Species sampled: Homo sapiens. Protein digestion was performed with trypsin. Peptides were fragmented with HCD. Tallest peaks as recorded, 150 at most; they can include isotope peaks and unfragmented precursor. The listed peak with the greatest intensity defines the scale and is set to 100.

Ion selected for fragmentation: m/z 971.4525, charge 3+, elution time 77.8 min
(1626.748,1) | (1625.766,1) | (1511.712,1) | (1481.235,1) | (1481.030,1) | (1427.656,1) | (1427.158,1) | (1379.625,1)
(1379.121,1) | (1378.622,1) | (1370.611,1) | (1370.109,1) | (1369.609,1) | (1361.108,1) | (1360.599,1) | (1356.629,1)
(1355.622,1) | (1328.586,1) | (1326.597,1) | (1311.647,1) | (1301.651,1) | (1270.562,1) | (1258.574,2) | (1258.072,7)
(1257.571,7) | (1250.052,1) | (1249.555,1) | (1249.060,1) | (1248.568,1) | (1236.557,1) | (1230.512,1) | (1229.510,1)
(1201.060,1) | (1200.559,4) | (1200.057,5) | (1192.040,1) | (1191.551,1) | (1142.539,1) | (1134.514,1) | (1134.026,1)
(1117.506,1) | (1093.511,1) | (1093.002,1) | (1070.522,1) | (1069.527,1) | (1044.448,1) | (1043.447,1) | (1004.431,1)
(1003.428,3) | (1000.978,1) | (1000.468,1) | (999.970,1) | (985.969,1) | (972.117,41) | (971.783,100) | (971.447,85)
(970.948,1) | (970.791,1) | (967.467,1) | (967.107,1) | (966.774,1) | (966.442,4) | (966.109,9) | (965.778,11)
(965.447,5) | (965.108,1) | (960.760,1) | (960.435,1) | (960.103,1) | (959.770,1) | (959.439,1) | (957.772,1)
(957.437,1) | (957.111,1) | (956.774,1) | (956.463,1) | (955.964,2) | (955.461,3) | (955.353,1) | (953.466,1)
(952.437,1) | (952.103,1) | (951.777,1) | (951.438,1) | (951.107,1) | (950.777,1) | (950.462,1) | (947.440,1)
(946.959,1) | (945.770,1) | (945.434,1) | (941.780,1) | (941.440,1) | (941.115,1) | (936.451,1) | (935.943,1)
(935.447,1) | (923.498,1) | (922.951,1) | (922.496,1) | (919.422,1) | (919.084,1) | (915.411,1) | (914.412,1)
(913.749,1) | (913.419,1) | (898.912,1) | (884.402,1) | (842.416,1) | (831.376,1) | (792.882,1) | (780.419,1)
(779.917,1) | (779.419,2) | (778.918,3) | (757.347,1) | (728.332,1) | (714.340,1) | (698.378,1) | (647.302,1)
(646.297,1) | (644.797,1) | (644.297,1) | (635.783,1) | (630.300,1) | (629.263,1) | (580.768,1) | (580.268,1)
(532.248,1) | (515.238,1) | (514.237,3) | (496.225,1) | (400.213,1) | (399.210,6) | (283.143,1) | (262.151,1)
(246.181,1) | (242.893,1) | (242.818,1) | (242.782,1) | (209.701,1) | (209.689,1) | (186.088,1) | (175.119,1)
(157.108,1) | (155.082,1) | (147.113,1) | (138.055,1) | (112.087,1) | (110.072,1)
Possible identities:
1. RC[Carbamidomethyl]VTEGQGDRQPTVVGEEWVDDHSR | 99%
Mods: carbamidomethylation on C2
Mass error: +3.1 ppm
Protein's organism: Homo sapiens
Assigned peaks:
precursor³⁺ iso1	971.783
precursor³⁺	971.447
precursor³⁺ iso2	972.117
precursor-NH3³⁺	965.778
precursor-NH3³⁺ iso1	966.109
b22²⁺ iso1	1258.072
b22²⁺	1257.571
y3	399.210
b21²⁺	1200.057
precursor-H2O³⁺	965.447
b21²⁺ iso1	1200.559
precursor-NH3³⁺ iso2	966.442
y16²⁺	955.461
y4	514.237
b9	1003.428
y16²⁺ iso1	955.964
b22²⁺ iso2	1258.574
b21²⁺ iso2	1201.060
b18²⁺	999.970
y24²⁺	1378.622
y20²⁺	1134.026
b18²⁺ iso1	1000.468
b10²⁺	580.268
b5	646.297
y1	175.119
y24²⁺ iso1	1379.121
b17²⁺	935.447
b11²⁺	644.297
y12	1427.656
y22²⁺	1249.060
y16²⁺ iso2	956.463
y7	914.412
y3 iso1	400.213
b9 iso1	1004.431
y14	1625.766
y10	1229.510
y22²⁺ iso1	1249.555
b17²⁺ iso1	935.943
b10²⁺ iso1	580.768
y22²⁺ iso2	1250.052
y24²⁺ iso2	1379.625
y11	1328.586
y8	1043.447
y1-H2O	157.108
precursor-NH3³⁺ iso3	966.774
y4 iso1	515.238
y5	629.263
b11²⁺ iso1	644.797
b11-NH3	1270.562
y24-NH3²⁺	1370.109
b21-NH3²⁺	1191.551
b24-H2O²⁺	1360.599
y7 iso1	915.411
y2	262.151
b19²⁺	1093.002
b24-H2O²⁺ iso1	1361.108
b14²⁺	792.882
y24-NH3²⁺ iso1	1370.611
b5 iso1	647.302
y24³⁺	919.422
b24²⁺	1369.609
y6	728.332
y10 iso1	1230.512
b20²⁺	1142.539
internal-GQ	186.088
b11-NH3²⁺	635.783
b15²⁺	842.416
b7	831.376
b18²⁺ iso2	1000.978
y4-H2O	496.225
b22-H2O²⁺	1248.568
b19²⁺ iso1	1093.511
R-NH3 immonium	112.087
b17²⁺ iso2	936.451
H immonium	110.072
y8 iso1	1044.448